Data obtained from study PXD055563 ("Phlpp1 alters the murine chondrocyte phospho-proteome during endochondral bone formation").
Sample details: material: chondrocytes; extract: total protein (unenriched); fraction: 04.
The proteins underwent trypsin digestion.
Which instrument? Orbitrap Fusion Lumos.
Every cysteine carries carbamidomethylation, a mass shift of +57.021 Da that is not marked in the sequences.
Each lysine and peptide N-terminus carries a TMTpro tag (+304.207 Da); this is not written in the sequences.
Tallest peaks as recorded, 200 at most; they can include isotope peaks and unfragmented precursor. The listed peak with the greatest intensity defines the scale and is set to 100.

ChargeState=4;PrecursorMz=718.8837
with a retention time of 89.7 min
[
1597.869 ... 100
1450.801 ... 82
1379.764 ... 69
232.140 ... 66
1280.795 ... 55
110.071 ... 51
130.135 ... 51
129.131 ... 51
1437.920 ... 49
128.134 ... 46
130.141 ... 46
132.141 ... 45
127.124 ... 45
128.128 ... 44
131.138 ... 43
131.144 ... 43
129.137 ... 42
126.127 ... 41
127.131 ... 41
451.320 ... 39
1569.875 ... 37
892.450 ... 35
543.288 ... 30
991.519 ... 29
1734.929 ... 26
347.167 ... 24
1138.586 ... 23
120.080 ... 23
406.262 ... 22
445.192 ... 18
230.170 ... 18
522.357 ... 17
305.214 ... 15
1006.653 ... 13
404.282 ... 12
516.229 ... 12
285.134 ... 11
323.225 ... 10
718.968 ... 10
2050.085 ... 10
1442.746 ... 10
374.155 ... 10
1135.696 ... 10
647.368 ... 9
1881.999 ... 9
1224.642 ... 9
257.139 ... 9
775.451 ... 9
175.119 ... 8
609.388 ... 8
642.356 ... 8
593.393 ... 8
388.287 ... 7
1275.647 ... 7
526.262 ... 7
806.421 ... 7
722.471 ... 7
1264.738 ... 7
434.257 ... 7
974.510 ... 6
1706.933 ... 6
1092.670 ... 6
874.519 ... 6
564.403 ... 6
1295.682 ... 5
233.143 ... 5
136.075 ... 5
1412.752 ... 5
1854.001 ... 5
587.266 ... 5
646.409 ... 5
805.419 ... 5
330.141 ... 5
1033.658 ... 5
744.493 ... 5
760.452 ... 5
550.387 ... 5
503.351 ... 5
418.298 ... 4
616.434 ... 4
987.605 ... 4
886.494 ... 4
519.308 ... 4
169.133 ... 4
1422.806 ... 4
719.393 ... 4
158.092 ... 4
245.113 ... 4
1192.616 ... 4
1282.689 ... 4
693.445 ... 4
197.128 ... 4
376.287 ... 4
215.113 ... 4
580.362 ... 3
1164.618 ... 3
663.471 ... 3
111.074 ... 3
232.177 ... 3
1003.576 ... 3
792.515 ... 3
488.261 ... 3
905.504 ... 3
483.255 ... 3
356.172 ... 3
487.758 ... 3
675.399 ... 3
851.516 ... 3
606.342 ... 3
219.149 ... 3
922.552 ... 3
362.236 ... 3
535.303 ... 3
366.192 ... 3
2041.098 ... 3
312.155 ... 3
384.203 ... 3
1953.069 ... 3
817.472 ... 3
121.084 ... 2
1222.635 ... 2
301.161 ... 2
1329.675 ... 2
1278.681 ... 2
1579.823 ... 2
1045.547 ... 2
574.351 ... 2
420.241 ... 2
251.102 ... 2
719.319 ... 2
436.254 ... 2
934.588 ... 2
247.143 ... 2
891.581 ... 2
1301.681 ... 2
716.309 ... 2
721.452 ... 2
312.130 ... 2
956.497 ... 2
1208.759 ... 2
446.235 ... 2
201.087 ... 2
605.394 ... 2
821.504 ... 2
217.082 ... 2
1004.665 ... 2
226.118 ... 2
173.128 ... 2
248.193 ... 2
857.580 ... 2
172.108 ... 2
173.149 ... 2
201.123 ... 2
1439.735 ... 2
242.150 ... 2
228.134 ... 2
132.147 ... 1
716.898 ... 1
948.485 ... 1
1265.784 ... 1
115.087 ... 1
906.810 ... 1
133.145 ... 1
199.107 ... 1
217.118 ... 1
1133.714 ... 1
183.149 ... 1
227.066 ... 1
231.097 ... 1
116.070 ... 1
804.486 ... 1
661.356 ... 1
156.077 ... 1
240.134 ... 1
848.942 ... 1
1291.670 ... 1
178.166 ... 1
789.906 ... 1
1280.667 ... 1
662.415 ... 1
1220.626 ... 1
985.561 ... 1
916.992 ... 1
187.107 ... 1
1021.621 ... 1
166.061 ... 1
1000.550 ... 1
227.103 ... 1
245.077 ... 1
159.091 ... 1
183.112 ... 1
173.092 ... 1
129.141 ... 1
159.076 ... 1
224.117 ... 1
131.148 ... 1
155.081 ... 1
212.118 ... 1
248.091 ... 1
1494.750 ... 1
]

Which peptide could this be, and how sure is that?
1. TPAKEEDAFHFVSYVPVN(+0.98)GR [99%]

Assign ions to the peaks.
175.119  y1
232.140  y2
347.167  y3
446.235  y4
543.288  y5
642.356  y6
805.419  y7
892.450  y8
991.519  y9
1138.586  y10
1275.647  y11
406.262  b1
574.351  b3
1006.653  b4
1135.696  b5
1264.738  b6
1379.764  b7
1450.801  b8
1597.869  b9
1734.929  b10
1881.999  b11
158.092  y1-NH3
215.113  y2-NH3
330.141  y3-NH3
526.262  y5-NH3
716.898  b8-H2O^2
2050.085  b13-H2O
1422.806  a8
1569.875  a9
1706.933  a10
1854.001  a11
169.133  int VP-CO
187.107  int VS
197.128  int VP
217.082  int ED-CO
219.149  int FV-CO
227.066  int ED-H2O
245.077  int ED
247.143  int FV
251.102  int SY
257.139  int FH-CO
285.134  int FH
312.155  int PVN(+0.98)
356.172  int AFH
384.203  int HFV
806.421  int KEED
974.510  int PAKEED
110.071  Imm-H
120.080  Imm-F
136.075  Imm-Y
305.214  cleaved tag
126.127  reporter ion
127.124  reporter ion
127.131  reporter ion
128.128  reporter ion
128.134  reporter ion
129.131  reporter ion
129.137  reporter ion
129.141  reporter ion
130.135  reporter ion
130.141  reporter ion
131.138  reporter ion
131.144  reporter ion
131.148  reporter ion
132.141  reporter ion
132.147  reporter ion
133.145  reporter ion
111.074  Imm-H 13C
121.084  Imm-F 13C
233.143  y2 13C

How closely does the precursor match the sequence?
The error is +0.2 ppm, given a calculated m/z of 718.8836.

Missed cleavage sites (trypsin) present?
Total missed: 1 (after K4).

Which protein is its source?
Ubiquitin carboxyl-terminal hydrolase isozyme L5 (Uchl5, Q9WUP7), residues 155 to 174.

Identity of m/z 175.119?
Ion y1 is the peak at m/z 175.119: the last residue (R), charge 1+.